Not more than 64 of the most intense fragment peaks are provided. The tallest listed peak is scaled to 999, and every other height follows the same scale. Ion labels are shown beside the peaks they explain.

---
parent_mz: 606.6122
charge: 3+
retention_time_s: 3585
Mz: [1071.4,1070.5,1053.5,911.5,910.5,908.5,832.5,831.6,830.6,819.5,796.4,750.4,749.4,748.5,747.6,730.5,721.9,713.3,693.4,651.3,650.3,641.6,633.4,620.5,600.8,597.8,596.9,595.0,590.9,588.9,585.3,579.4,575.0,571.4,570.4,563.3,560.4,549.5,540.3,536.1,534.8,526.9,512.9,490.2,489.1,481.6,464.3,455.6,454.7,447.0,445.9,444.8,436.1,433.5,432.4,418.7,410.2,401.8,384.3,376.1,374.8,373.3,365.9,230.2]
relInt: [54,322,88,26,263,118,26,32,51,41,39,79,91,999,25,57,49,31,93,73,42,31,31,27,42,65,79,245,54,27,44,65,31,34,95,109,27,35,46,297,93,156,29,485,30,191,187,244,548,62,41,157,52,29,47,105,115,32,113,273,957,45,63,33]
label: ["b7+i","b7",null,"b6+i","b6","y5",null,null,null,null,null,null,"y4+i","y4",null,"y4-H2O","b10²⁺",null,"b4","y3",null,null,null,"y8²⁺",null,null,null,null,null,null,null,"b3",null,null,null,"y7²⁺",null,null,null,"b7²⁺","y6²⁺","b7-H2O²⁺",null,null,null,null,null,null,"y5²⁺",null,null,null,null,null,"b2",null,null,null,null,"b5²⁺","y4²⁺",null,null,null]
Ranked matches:
1) [TMT6plex]-MAFNGC[Carbamidomethyl]C[Carbamidomethyl]PDC[Carbamidomethyl]K[TMT6plex], 0.99
Modified residues: a TMT 6/10/11-plex tag on the N-terminus, carbamidomethylation on C6, carbamidomethylation on C7, carbamidomethylation on C10 and a TMT 6/10/11-plex tag on K11 | Formula: C69[13C]8H122N18[15N]2O22S4 | Error: +0.7 ppm | Intensity explained: 58% | Bonds covered: 8 of 10 | Protein match: Anaphase-promoting complex subunit 11 (ANAPC11, Q9NYG5) | Residues the ladder does not order: M1-A2, D9-C10

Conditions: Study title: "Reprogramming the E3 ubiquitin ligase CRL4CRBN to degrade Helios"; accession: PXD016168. The sample under study is from Homo sapiens. The protease used was trypsin. The instrument was Orbitrap Fusion Lumos, and the fragmentation method was CID. Fragments were measured at unit resolution, so match them within 0.5 m/z.